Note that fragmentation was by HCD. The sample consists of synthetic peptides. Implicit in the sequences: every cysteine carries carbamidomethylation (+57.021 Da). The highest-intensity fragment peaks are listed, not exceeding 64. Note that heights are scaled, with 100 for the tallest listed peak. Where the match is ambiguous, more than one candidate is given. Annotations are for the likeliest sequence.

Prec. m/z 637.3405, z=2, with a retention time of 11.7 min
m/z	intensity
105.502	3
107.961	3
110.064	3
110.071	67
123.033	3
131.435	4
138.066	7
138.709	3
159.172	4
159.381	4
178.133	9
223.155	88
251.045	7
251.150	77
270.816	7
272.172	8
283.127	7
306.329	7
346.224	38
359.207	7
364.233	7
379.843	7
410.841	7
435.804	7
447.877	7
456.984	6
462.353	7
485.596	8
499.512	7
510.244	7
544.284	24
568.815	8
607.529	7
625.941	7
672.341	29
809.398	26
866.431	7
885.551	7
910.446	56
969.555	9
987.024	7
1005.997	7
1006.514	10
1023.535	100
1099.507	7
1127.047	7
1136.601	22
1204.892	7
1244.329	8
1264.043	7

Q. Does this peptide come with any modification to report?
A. No, none.

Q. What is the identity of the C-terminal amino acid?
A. R = arginine.

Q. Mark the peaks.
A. 272.17 -> y2; 359.21 -> y3; 544.28 -> y5; 672.34 -> y6; 809.40 -> y7; 910.45 -> y8; 1023.54 -> y9; 568.82 -> y10²⁺; 251.15 -> b2; 364.23 -> b3; 1006.51 -> y9-NH3; 346.22 -> b3-H2O; 223.16 -> a2; 110.07 -> imm(H)

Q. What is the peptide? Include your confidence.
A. HLLTHQGQSPR
Est. probability: 99%
Could also be: none in contention

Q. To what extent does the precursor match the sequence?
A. By calculation the m/z is 637.3416, which means an error of -1.8 ppm.